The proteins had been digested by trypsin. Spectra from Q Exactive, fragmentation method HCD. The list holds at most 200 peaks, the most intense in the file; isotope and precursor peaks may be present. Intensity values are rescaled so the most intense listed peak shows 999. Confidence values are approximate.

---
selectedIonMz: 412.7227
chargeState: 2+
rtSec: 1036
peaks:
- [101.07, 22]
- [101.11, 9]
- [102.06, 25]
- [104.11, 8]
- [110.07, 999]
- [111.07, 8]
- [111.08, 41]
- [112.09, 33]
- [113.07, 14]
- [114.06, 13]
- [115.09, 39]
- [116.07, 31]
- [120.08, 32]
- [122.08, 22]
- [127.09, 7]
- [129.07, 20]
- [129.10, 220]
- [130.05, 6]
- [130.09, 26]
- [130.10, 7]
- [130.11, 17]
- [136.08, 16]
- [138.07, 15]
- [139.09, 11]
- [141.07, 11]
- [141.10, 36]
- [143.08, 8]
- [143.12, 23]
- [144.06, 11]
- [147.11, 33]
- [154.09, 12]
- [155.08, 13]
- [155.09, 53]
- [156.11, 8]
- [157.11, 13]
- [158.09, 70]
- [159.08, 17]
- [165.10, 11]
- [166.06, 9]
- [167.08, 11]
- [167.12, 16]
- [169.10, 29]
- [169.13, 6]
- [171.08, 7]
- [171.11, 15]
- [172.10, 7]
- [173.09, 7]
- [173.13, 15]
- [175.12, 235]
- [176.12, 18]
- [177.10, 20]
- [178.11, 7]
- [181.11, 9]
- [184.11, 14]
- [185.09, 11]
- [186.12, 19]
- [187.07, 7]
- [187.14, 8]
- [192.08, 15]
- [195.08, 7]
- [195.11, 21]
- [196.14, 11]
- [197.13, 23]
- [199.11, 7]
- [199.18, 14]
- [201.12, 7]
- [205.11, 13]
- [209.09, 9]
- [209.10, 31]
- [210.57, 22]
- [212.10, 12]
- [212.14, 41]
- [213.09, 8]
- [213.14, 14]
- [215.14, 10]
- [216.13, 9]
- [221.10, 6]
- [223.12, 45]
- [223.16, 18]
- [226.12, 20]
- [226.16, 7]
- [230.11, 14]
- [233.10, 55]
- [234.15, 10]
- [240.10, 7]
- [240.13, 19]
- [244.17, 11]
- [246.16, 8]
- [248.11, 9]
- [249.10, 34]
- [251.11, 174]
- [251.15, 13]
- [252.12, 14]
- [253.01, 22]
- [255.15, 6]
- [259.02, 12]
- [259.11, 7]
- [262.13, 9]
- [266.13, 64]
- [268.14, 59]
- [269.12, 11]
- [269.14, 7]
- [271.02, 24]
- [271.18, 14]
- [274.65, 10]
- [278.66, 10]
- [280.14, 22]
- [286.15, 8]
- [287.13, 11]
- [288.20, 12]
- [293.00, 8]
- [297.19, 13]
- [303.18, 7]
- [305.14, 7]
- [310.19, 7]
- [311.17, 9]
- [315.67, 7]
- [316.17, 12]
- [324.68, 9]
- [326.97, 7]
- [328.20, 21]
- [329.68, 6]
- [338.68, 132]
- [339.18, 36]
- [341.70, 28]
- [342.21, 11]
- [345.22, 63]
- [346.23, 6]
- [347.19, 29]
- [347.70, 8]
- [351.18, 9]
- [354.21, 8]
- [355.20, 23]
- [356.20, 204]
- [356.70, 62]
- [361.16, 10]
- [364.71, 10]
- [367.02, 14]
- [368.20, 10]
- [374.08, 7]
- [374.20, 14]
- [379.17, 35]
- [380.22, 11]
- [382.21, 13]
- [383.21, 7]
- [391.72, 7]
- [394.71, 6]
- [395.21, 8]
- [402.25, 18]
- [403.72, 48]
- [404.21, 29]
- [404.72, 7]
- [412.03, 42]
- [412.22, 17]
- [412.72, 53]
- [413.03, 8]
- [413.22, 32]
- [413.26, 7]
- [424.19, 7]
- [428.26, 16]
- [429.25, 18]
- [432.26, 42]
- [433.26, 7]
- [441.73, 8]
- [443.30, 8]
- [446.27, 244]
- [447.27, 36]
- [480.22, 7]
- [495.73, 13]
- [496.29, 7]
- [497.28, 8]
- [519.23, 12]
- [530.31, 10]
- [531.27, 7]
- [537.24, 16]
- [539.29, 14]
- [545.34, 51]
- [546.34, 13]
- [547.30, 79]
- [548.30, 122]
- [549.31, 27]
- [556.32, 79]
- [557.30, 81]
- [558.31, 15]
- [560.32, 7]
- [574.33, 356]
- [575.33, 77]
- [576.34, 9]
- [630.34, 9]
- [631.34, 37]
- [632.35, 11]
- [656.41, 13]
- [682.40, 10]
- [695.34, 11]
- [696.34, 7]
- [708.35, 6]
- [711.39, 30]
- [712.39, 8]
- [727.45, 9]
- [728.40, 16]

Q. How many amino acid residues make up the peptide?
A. The peptide has 7 residues.

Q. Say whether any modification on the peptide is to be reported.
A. Yes, modified as follows: acetylation on the N-terminus.

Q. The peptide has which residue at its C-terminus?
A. Arginine, i.e. R.

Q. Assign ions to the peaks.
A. 175.12 is y1 | 288.20 is y2 | 345.22 is y3 | 446.27 is y4 | 574.33 is y5 | 711.39 is y6 | 356.20 is y6++ | 114.06 is b1 | 251.11 is b2 | 379.17 is b3 | 480.22 is b4 | 537.24 is b5 | 269.12 is b5++ | 157.11 is y1-H2O | 158.09 is y1-NH3 | 271.18 is y2-NH3 | 328.20 is y3-NH3 | 428.26 is y4-H2O | 429.25 is y4-NH3 | 556.32 is y5-H2O | 557.30 is y5-NH3 | 278.66 is y5-H2O++ | 347.19 is y6-H2O++ | 233.10 is b2-H2O | 361.16 is b3-H2O | 519.23 is b5-H2O | 223.12 is a2 | 351.18 is a3 | 403.72 is parent-H2O++ | 404.21 is parent-NH3++ | 412.72 is parent++ | 141.07 is TG-H2O internal | 143.12 is GI-CO internal | 159.08 is TG internal | 171.11 is GI internal | 212.10 is QT-H2O internal | 230.11 is QT internal | 266.13 is HQ internal | 287.13 is QTG internal | 424.19 is HQTG internal | 101.07 is immonium Q | 110.07 is immonium H | 112.09 is immonium R-NH3 | 111.08 is immonium H 13C | 176.12 is y1 13C | 252.12 is b2 13C | 346.23 is y3 13C | 347.70 is y6-H2O++ 13C | 356.70 is y6++ 13C | 404.72 is parent-NH3++ 13C | 413.22 is parent++ 13C | 447.27 is y4 13C | 558.31 is y5-NH3 13C | 575.33 is y5 13C | 576.34 is y5 13C2 | 712.39 is y6 13C

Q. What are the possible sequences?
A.
1) [+42.0106]-AHQTGIR - confident

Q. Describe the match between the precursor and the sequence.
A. +1.0 ppm, based on a calculated m/z of 412.7223.